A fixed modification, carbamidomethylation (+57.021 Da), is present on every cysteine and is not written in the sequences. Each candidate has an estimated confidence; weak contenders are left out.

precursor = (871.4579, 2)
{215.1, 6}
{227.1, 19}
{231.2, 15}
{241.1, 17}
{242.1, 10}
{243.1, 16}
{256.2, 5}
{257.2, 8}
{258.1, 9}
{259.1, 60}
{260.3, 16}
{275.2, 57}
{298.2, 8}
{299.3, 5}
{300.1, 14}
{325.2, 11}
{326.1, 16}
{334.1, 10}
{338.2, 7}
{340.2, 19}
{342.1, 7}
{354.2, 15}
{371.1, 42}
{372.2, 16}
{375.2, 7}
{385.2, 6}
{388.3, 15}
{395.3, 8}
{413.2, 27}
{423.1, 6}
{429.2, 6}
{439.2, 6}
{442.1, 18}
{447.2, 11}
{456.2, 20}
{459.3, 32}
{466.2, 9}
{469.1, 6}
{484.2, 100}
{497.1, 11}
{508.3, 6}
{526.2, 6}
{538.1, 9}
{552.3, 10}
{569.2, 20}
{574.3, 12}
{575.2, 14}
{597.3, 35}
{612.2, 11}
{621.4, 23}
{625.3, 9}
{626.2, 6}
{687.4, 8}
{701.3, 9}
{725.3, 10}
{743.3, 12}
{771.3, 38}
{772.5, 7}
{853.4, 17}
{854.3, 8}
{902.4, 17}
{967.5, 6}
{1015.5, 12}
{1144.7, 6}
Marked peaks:
231.2,a2
241.1,b2-H2O
257.2,y2-H2O
258.1,y2-NH3
259.1,b2
275.2,y2
354.2,b3-H2O
429.2,y4-H2O
447.2,y4
508.3,y9++
575.2,y5
621.4,y11++
771.3,y7
772.5,y7 isotope
902.4,y8
1015.5,y9
1144.7,y10
Potential peptides:
1. EEIEPEIMPVKGDKK	confident
Modifications: none | Formula: C76H128N18O26S | Cleavages seen: 9 of 14 | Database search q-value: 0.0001 | Taxon: Bacillus subtilis | Stretches of unproven order: I3-E4, P9-V10, G12-D13

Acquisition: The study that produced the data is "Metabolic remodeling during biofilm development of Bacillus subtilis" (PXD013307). Sample: Bacillus subtilis subsp. subtilis NCIB 3610 = ATCC 6051 = DSM 10. Conditions of this sample: strain: NCIB 3610; material: pellicle biofilm cells; time: 28 h. Digestion enzyme: trypsin. Fragmentation | HCD. Fragment m/z values are accurate only to about 0.5.